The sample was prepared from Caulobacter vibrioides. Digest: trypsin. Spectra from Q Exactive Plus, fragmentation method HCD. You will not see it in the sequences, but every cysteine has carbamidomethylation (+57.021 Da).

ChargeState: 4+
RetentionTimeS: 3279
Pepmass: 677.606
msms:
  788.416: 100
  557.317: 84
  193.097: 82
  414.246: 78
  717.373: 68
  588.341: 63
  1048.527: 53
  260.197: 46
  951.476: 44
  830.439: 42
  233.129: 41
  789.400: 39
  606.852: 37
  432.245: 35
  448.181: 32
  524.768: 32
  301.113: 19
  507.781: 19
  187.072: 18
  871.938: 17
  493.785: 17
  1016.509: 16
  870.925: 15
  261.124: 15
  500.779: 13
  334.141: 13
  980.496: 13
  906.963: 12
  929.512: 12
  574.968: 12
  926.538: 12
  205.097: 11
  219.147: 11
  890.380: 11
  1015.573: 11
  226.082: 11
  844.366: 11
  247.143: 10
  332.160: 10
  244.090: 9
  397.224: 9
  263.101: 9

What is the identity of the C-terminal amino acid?
The residue is lysine (K).

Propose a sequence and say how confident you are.
FDKKPDVAIVVFGENPYAEGVGDLK
Confidence in the match: 99%
Other contenders: none

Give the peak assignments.
788.416  y8+
557.317  b10++
717.373  y7+
588.341  y6+
1048.527  y10+
260.197  y2+
951.476  y9+
830.439  b7+
233.129  internal PY-CO
606.852  b11++
432.245  y4+
448.181  internal FGEN
524.768  y10++
301.113  internal GEN
507.781  b9++
187.072  internal GE
261.124  internal PY
334.141  internal FGE
980.496  y19-NH3++
205.097  internal FG
219.147  internal VF-CO
247.143  internal VF
332.160  internal PYA
263.101  b2+

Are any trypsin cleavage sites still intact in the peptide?
1 found, after K3.

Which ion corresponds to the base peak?
The ion y8+ accounts for m/z 788.416: the last 8 residues (AEGVGDLK), charge 1+.